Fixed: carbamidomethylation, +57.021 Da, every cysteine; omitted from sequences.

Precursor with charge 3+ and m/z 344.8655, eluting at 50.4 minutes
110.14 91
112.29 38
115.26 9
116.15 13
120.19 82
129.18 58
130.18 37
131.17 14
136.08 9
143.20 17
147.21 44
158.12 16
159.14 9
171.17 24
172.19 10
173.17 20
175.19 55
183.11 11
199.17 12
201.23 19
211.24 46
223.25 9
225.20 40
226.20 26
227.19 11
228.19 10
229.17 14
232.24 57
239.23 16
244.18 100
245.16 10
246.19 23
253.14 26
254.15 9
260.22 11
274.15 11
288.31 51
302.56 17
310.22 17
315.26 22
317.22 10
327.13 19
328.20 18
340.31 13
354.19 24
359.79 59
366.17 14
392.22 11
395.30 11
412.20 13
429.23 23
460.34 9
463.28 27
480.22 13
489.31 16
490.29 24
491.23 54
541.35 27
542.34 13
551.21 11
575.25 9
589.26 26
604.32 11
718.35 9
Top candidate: [Delta:H(2)C(2)]-VLDHINAPK
Match probability: 85%
Other possibilities: something unlisted - 15%
Monoisotopic mass: 1031.5764 Da
Precursor error: -1.7 ppm
Matched intensity: 38%
Bond coverage: 7 of 8
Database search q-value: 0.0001
Organism: Salmonella phage
Neutral mass: 1031.575 Da
Stretches of unproven order: V1-L2
Peak assignments: 147.21 -> y1, 244.18 -> y2, 315.26 -> y3, 429.23 -> y4, 340.31 -> y6++, 239.23 -> b2, 354.19 -> b3, 491.23 -> b4, 246.19 -> b4++, 604.32 -> b5, 718.35 -> b6, 359.79 -> b6++, 395.30 -> b7++, 129.18 -> y1-H2O, 211.24 -> a2, 110.14 -> imm H

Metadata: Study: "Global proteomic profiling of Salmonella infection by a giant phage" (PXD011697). In terms of species, the sample is from Salmonella phage SPN3US. Recorded for this sample: material: cells; medium: M9CA medium with glucose. The proteins underwent trypsin digestion. Instrument = Orbitrap Fusion Lumos. Low-resolution MS/MS; allow 0.5 m/z on fragment masses.